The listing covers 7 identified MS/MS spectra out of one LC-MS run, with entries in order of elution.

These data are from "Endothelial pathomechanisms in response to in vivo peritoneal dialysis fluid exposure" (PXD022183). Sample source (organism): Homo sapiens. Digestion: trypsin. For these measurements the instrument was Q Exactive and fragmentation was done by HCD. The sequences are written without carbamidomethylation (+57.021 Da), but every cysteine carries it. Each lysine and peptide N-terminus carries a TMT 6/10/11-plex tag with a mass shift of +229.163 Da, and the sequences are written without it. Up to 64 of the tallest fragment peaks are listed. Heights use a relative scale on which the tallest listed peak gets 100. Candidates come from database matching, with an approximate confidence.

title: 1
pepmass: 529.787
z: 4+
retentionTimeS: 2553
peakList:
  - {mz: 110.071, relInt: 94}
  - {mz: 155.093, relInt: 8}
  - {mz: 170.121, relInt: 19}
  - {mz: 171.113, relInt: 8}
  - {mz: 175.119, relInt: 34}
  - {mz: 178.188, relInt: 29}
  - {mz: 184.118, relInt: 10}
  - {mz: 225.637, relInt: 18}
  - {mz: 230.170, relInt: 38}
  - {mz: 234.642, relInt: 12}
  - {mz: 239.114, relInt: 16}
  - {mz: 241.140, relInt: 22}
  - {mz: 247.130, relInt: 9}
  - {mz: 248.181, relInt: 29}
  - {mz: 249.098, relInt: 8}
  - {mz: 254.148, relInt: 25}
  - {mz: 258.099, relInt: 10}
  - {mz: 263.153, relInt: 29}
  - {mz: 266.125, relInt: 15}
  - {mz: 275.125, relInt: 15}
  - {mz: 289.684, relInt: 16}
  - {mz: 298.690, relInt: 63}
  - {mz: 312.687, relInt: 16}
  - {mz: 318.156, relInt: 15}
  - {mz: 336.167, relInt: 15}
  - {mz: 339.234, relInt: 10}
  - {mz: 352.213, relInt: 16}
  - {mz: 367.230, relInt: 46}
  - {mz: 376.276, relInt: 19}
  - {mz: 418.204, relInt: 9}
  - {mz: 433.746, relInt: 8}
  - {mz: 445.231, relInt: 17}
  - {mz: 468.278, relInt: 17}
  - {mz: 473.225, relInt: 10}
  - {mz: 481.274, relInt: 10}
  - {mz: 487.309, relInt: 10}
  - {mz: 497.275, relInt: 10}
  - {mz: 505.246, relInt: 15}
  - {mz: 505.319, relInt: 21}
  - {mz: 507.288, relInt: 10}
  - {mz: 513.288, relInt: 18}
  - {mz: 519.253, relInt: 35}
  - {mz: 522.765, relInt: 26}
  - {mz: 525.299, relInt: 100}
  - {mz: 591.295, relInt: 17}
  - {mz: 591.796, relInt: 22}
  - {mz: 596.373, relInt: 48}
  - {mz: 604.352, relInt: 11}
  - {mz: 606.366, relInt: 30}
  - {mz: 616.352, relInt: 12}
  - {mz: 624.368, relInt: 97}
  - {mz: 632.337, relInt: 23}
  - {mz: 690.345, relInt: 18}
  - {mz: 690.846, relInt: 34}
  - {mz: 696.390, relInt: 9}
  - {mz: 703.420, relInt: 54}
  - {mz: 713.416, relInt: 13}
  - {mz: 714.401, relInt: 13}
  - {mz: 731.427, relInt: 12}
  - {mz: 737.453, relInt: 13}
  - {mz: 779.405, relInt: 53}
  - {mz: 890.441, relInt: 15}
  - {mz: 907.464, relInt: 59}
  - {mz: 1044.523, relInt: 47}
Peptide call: HTGVIPTHHQFITNER
How sure: high, 99%
Annotated peaks: 110.07: imm(H), 175.12: y1, 184.12: b1²⁺, 225.64: b2-H2O²⁺, 230.17: whole tag, 234.64: b2²⁺, 239.11: TH internal, 247.13: HH-CO internal, 254.15: b3-H2O²⁺, 263.15: b3²⁺, 266.13: HQ internal, 275.13: HH internal, 312.69: b4²⁺, 318.16: PTH-H2O internal, 336.17: PTH internal, 339.23: a1, 367.23: b1, 418.20: y3, 445.23: y7-H2O²⁺, 468.28: b2, 473.23: PTHH internal, 507.29: b3-H2O, 519.25: y4, 522.77: y8²⁺, 525.30: b3, 591.30: y9²⁺, 591.80: y9²⁺ 13C, 596.37: a4, 624.37: b4, 632.34: y5, 690.35: y11²⁺, 737.45: b5, 779.41: y6, 890.44: y7-NH3, 907.46: y7, 1044.52: y8

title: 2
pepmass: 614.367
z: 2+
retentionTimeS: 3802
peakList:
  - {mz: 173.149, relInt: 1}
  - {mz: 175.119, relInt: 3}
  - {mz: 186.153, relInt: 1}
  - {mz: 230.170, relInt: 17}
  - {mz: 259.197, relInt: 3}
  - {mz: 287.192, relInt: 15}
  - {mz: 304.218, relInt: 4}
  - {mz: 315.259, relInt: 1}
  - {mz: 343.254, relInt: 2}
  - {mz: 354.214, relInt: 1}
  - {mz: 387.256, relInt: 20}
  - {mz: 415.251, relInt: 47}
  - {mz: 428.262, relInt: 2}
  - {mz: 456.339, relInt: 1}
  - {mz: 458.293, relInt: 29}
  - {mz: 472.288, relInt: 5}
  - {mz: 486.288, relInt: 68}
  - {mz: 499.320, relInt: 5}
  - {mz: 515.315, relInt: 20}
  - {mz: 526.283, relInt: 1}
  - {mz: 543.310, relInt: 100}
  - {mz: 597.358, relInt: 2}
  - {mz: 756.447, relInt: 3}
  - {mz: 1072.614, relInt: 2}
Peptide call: LLQGDTPVR
How sure: fairly high, 90%
Annotated peaks: 175.12: y1, 230.17: whole tag, 315.26: a1, 343.25: b1, 354.21: y3-NH3, 456.34: b2, 472.29: y4, 756.45: b5

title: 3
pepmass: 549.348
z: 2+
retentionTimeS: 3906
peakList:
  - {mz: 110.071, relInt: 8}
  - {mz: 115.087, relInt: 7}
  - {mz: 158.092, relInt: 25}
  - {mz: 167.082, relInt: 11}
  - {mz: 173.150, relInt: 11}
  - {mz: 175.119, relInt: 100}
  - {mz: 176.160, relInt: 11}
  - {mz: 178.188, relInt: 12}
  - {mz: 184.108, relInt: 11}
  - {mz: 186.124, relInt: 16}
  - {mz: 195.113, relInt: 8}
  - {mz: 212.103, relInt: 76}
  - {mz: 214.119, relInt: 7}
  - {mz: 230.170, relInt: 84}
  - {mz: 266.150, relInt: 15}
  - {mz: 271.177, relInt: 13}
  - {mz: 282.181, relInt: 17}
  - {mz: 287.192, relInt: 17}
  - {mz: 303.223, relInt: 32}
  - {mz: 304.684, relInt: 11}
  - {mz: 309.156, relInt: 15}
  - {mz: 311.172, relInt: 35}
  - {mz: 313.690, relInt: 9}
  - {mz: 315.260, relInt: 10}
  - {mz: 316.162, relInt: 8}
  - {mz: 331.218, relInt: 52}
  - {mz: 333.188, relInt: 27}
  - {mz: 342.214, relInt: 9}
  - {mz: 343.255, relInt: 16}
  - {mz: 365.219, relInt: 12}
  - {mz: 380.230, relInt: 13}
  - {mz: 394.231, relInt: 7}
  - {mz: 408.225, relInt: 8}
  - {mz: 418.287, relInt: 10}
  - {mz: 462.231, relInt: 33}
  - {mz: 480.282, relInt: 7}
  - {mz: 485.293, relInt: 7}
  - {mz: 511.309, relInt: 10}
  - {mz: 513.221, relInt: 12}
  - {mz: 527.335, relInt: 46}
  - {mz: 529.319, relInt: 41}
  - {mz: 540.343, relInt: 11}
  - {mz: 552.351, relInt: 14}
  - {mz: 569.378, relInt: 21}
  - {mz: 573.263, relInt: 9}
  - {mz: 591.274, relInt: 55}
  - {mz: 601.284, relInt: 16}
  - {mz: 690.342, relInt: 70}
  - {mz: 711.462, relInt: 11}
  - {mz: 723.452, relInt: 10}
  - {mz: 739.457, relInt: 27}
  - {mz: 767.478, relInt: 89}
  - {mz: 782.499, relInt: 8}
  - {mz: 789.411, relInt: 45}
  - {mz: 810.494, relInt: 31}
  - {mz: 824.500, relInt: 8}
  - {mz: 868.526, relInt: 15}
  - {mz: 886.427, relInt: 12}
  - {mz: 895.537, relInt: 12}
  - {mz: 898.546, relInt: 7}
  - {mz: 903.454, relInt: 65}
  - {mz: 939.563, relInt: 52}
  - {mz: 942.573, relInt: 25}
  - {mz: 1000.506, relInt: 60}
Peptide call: TPTPLALR
How sure: fairly high, 95%
Annotated peaks: 158.09: y1-NH3, 175.12: y1, 230.17: whole tag, 271.18: y2-NH3, 282.18: PLA internal, 303.22: a1, 331.22: b1, 342.21: y3-NH3, 480.28: PTPLA internal, 511.31: b3-H2O, 529.32: b3, 540.34: prec-H2O²⁺, 552.35: y5-NH3, 569.38: y5, 711.46: a5, 739.46: b5, 767.48: y7, 782.50: a6, 810.49: b6

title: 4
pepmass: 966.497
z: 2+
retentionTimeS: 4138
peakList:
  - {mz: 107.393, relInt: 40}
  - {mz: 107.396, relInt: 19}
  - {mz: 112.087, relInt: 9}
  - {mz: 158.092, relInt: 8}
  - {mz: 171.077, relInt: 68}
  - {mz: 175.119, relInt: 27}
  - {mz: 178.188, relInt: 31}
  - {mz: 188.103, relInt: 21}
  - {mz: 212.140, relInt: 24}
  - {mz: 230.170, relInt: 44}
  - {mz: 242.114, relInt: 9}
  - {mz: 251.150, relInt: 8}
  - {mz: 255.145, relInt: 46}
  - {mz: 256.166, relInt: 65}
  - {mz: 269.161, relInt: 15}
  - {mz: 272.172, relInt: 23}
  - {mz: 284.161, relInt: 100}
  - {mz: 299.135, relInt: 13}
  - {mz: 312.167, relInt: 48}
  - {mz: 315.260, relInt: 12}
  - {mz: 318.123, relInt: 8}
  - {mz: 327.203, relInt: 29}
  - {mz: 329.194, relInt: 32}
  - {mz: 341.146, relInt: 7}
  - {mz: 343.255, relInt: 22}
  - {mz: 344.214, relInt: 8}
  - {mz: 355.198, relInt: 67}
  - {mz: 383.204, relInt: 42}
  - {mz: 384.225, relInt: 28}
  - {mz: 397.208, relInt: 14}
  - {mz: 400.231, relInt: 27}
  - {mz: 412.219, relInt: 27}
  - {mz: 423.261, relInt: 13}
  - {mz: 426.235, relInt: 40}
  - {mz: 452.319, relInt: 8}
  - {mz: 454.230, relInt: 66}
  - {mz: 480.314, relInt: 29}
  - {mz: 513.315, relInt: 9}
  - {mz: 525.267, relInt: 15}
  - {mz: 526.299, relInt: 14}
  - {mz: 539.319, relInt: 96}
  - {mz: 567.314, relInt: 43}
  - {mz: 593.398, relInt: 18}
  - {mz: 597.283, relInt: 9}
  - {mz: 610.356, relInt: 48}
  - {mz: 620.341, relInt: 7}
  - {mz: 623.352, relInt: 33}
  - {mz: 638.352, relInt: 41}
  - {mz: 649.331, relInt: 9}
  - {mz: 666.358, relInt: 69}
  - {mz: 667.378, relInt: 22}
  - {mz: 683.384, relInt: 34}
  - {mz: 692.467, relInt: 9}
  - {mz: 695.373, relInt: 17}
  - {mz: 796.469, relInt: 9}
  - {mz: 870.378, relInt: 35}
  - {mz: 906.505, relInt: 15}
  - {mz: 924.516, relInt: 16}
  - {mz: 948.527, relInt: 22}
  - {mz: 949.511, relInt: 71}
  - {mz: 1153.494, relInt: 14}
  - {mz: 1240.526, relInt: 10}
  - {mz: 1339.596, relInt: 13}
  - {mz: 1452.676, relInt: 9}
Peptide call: LHLVSPADSGEYVCR
How sure: fairly high, 90%
Annotated peaks: 112.09: imm(R-NH3), 158.09: y1-NH3, 175.12: y1, 230.17: whole tag, 315.26: a1, 318.12: y2-NH3, 343.26: b1, 452.32: a2, 480.31: b2, 593.40: b3, 597.28: y4, 692.47: b4, 870.38: y7, 1153.49: y10, 1240.53: y11, 1339.60: y12, 1452.68: y13

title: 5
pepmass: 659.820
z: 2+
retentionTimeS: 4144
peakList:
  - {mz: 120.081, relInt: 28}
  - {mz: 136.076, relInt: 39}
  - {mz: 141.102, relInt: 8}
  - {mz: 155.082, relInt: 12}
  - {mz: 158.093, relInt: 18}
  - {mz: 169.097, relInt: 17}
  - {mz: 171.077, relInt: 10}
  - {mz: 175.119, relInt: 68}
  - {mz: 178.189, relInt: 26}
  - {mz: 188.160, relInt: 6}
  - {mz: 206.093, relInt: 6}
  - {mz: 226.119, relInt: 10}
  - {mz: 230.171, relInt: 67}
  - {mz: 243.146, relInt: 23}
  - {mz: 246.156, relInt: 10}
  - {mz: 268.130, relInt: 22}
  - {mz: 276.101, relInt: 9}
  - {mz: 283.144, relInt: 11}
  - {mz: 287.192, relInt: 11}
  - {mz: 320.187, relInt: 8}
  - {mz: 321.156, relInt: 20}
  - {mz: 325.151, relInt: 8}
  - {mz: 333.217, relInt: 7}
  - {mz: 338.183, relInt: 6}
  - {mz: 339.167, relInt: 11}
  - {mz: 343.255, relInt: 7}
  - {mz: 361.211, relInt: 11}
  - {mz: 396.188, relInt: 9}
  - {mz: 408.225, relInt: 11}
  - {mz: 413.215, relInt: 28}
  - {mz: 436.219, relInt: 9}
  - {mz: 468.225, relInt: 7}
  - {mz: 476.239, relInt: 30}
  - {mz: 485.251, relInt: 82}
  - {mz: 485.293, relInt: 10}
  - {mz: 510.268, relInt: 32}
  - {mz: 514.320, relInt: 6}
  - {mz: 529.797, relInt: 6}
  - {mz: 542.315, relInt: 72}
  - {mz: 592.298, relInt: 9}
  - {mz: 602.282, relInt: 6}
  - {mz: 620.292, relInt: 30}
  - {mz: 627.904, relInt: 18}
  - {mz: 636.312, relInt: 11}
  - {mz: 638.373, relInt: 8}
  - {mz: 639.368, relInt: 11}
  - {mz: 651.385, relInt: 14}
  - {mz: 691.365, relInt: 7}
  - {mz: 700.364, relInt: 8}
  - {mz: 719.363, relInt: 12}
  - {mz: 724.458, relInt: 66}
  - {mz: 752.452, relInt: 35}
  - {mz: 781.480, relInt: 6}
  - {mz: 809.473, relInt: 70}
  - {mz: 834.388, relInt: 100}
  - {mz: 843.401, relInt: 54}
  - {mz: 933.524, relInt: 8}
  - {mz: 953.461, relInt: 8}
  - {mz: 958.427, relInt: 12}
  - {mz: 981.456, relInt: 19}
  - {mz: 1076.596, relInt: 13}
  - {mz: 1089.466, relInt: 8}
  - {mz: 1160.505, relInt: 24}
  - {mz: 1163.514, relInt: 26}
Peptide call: MDGSVDFYR
How sure: high, 99%
Annotated peaks: 120.08: imm(F), 136.08: imm(Y), 158.09: y1-NH3, 175.12: y1, 230.17: whole tag, 321.16: y2-NH3, 333.22: a1, 338.18: y2, 361.21: b1, 468.23: y3-NH3, 476.24: b2, 485.25: y3, 592.30: a4, 602.28: b4-H2O, 620.29: b4, 691.37: a5, 719.36: b5, 834.39: b6, 843.40: y7, 953.46: a7, 958.43: y8, 981.46: b7

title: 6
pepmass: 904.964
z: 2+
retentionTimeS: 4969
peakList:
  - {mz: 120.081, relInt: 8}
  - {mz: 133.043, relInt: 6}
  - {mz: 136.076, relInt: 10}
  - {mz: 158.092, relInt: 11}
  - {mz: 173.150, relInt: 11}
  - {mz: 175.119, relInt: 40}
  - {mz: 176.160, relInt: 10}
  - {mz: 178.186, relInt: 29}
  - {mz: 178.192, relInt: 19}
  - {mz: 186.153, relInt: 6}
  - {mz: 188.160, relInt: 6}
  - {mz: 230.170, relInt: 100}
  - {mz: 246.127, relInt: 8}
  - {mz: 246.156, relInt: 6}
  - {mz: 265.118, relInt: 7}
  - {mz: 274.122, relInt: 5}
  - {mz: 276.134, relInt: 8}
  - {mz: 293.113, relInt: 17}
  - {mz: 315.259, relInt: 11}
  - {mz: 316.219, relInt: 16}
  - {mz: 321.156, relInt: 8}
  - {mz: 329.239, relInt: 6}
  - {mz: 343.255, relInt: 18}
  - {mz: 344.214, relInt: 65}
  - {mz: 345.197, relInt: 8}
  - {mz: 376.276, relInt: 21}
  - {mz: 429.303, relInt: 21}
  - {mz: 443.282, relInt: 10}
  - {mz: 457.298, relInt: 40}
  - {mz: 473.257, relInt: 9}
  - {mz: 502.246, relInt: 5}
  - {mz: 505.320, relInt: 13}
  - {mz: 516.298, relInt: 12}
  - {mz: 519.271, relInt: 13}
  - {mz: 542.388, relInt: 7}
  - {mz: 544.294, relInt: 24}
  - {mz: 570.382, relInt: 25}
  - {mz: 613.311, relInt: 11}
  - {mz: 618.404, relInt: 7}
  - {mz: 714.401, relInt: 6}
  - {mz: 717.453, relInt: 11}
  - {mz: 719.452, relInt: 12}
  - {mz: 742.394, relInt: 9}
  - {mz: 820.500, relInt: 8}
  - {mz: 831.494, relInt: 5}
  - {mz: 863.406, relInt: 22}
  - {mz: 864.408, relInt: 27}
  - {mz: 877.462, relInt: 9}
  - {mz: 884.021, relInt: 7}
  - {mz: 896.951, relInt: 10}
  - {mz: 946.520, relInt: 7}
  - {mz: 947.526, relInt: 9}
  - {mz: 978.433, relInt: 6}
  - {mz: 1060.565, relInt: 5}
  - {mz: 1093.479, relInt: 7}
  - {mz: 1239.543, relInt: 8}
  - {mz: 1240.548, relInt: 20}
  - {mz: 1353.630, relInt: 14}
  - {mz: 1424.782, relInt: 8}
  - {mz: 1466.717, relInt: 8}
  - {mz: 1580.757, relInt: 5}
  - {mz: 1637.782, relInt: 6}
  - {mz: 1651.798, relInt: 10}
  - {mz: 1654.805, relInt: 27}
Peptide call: NLLFNDNTECLAR
How sure: high, 99%
Annotated peaks: 120.08: imm(F), 133.04: imm(C(cam)), 158.09: y1-NH3, 175.12: y1, 230.17: whole tag, 246.16: y2, 316.22: a1, 344.21: b1, 429.30: a2, 457.30: b2, 502.25: y4-NH3, 519.27: y4, 542.39: a3, 570.38: b3, 717.45: b4, 831.49: b5, 863.41: y7, 946.52: b6, 978.43: y8, 1060.57: b7, 1239.54: y10

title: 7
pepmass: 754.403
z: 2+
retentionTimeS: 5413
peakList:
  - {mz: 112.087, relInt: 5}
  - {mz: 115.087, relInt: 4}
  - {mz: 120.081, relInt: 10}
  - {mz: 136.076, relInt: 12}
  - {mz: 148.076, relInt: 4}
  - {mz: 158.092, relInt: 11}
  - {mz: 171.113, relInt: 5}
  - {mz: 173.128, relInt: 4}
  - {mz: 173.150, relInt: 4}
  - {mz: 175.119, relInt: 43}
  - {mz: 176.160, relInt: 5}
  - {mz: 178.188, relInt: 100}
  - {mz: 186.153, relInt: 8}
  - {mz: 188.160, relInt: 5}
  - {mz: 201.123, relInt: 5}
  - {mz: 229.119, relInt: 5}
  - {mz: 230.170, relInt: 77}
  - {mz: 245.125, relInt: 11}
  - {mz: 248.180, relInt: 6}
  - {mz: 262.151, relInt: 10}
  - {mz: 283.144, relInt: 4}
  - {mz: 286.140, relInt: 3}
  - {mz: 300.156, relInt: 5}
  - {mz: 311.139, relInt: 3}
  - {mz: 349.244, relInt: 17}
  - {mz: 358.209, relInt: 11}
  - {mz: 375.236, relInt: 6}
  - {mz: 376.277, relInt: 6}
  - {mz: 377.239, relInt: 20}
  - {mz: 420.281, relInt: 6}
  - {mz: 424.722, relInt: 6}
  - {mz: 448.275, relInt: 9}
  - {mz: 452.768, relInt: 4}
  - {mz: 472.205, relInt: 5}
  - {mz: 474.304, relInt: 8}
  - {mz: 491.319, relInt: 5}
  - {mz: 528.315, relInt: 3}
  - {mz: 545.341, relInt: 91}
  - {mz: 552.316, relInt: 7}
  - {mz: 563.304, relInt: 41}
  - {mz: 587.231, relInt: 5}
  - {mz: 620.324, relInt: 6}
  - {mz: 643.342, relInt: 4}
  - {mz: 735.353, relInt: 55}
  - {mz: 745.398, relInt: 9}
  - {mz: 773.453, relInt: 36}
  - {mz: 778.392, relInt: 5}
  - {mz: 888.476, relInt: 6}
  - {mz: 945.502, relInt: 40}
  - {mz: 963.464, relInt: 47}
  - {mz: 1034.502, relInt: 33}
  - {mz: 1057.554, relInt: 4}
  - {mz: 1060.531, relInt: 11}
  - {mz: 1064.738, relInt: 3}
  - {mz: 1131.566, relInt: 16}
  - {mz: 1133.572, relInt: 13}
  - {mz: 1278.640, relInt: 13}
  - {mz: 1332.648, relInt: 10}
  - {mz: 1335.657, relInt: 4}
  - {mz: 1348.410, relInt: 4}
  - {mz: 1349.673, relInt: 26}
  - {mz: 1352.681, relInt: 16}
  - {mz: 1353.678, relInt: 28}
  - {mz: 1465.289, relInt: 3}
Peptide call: FADGDLDAVLSR
How sure: high, 99%
Annotated peaks: 112.09: imm(R-NH3), 120.08: imm(F), 158.09: y1-NH3, 171.11: AV internal, 173.13: LS-CO internal, 175.12: y1, 201.12: LS internal, 229.12: DL internal, 230.17: whole tag, 245.13: y2-NH3, 262.15: y2, 286.14: GDL internal, 300.16: LDA internal, 349.24: a1, 358.21: y3-NH3, 375.24: y3, 377.24: b1, 420.28: a2, 448.28: b2, 474.30: y4, 528.32: y5-NH3, 545.34: y5, 563.30: b3, 620.32: b4, 643.34: y6-NH3, 735.35: b5, 745.40: prec-H2O²⁺, 773.45: y7, 888.48: y8, 945.50: y9, 963.46: b7, 1034.50: b8, 1060.53: y10, 1131.57: y11, 1133.57: b9